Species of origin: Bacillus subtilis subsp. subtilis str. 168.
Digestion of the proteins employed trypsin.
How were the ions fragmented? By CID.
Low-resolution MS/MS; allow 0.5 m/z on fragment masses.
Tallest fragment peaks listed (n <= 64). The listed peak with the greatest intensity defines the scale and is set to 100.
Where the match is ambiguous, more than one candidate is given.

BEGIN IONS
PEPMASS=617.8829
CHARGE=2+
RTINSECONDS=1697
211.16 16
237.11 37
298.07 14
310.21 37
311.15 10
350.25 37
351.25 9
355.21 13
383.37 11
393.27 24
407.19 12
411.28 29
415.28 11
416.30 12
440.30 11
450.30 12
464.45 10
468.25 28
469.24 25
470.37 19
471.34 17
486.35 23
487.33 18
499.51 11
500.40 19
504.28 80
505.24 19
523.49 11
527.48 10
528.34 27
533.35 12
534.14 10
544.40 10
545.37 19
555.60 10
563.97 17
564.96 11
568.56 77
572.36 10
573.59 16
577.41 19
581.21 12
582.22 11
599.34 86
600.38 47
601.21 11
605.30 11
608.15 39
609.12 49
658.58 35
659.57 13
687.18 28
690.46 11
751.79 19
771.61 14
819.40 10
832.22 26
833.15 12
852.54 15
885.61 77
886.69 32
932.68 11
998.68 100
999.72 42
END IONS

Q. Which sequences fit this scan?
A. VHINILEIKR (prob. 0.99)

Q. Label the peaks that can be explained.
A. {"237.11": "b(2)", "350.25": "b(3)", "351.25": "b(3) isotope", "416.30": "y(3)", "464.45": "b(4)", "528.34": "y(4)-NH3", "545.37": "y(4)", "568.56": "y(9)(2+)", "577.41": "b(5)", "609.12": "p-H2O(2+)", "658.58": "y(5)", "659.57": "y(5) isotope", "690.46": "b(6)", "771.61": "y(6)", "885.61": "y(7)", "886.69": "y(7) isotope", "932.68": "b(8)", "998.68": "y(8)", "999.72": "y(8) isotope"}

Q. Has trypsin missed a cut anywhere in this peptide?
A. 1 missed: after K9.

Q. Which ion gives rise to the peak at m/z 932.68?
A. The peak at m/z 932.68 is b(8): the first 8 residues (VHINILEI), charge 1+.